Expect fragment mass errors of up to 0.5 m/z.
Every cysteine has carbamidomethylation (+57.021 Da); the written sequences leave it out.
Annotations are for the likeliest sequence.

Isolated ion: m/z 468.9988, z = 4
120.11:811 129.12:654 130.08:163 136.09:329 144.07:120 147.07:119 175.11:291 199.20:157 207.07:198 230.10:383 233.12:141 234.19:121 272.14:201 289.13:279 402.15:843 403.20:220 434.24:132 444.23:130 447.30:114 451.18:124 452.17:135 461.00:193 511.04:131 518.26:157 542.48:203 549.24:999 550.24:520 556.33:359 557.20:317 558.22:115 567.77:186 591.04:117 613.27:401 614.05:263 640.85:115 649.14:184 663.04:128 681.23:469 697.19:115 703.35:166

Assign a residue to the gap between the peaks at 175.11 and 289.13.
The separation is 114.02, consistent with asparagine (N) at residue mass 114.04.

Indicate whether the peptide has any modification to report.
None.

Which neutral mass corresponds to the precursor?
M = (m/z − 1.00728) × 4 = 1871.966 Da.

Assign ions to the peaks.
- 175.11: y(1) +R
- 289.13: y(2) +N
- 402.15: y(3) +I
- 549.24: y(4) +F
- 444.23: b(4)
- 556.33: b(10)++
- 613.27: b(11)++ +N
- 663.04: b(12)++ +V
- 120.11: immonium F
- 403.20: y(3) isotope

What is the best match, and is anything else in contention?
KVESIISHGCNVFINR [99%]

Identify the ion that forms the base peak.
The peak at m/z 549.24 is assigned to y(4), which represents the last 4 residues (FINR), charge 1+.

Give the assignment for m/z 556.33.
m/z 556.33 represents b(10)++, namely the first 10 residues (KVESIISHGC), charge 2+.